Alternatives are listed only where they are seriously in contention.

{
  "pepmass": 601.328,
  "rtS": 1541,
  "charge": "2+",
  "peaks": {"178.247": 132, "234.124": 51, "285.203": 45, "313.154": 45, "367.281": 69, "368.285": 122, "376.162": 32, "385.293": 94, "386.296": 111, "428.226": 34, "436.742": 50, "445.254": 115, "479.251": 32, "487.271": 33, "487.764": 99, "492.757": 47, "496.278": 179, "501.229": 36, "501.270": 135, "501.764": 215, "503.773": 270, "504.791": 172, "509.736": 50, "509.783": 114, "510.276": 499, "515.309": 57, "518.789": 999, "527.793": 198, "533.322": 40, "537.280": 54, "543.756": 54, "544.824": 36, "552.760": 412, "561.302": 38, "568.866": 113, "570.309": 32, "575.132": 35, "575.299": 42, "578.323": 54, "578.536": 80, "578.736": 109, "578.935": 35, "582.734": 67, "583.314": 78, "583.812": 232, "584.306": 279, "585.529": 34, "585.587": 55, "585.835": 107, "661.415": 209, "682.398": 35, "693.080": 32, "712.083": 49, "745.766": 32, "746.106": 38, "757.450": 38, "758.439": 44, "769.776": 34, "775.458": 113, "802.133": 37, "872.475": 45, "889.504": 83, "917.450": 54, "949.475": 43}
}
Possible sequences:
* KRFTKNNFF (0.99)
Formula: C57H84N16O13; Calculated monoisotopic mass: 1200.6404 Da; Matched intensity: 38%; Bonds covered: 7 of 8; Protein: Ubiquitin carboxyl-terminal hydrolase 39 (USP39, Q53GS9); Residues: 455-463; Stretches of unproven order: F3-T4
Fragment matches: b8²⁺ (518.789) | b8-NH3²⁺ (510.276) | b5 (661.415) | b7²⁺ (445.254) | b8-H2O²⁺ (509.783) | b6 (775.458) | b7 (889.504) | b4-H2O (515.309) | y8²⁺ (537.280) | y7 (917.450) | b7-NH3²⁺ (436.742) | b7-NH3 (872.475) | b2 (285.203) | y2 (313.154) | b6-NH3 (758.439) | b4 (533.322) | b6-H2O (757.450) | int NNF (376.162)

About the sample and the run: Sample from Homo sapiens. Recorded for this sample: material: CD34-enriched hematopoietic progenitor cells from mobilized blood; clinical group: benign (no hematological malignancy); extract: HLA class I peptides (W6/32 immunoaffinity); method: nano-LC-MS/MS, Orbitrap Fusion Lumos, CID, positive. There was no protease digestion in this experiment. Dissociation method: CID.